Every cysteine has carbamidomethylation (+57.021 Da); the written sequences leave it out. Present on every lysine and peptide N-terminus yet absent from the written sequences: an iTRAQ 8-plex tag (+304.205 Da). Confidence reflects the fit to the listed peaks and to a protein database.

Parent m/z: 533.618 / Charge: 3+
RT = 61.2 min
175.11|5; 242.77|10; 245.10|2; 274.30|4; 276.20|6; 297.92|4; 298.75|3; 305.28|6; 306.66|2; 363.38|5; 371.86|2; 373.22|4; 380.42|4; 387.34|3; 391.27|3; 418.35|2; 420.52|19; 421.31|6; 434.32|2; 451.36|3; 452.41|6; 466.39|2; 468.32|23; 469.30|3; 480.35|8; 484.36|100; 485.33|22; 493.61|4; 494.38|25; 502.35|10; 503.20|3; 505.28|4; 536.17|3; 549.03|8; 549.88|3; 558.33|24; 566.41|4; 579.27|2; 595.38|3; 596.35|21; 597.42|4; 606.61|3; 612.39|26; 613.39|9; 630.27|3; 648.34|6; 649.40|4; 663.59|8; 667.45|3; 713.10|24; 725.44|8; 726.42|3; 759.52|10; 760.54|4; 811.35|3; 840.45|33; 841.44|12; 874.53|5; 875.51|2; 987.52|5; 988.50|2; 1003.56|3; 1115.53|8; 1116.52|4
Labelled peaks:
175.11: y1
242.77: y4^2
274.30: y2
306.66: y5^2
380.42: y6^2
387.34: y3
466.39: y4-H2O
468.32: b1
469.30: b1 isotope
484.36: y4
485.33: y4 isotope
494.38: b5^2
502.35: y8^2
558.33: b6^2
566.41: y9^2
595.38: y5-NH3
596.35: b2
597.42: b2 isotope
612.39: y5
613.39: y5 isotope
713.10: b9^2
725.44: b3
726.42: b3 isotope
759.52: y6
760.54: y6 isotope
840.45: b4
841.44: b4 isotope
874.53: y7
875.51: y7 isotope
987.52: b5
988.50: b5 isotope
1003.56: y8
1115.53: b6
1116.52: b6 isotope
Match: YQEDFQPLVR - 0.99
Elemental formula: C66[13C]7H111N18[15N]O21
Monoisotopic mass: 1597.8407 Da
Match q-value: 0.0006
Source protein: Queuine tRNA-ribosyltransferase accessory subunit 2 (Qtrt2, A0A1W2Q6P4)
Protein positions: 354-363
Precursor neutral mass: 1597.832 Da
Order taken from the database: none

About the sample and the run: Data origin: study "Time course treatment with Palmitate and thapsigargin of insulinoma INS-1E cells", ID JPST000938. Taxon: Rattus rattus. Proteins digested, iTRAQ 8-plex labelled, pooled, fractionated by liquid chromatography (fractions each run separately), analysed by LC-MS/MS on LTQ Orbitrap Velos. Proteins were cut into peptides with trypsin. Precursors were fragmented using CID; instrument: LTQ Orbitrap Velos. MS2 resolution: low (0.5 m/z tolerance).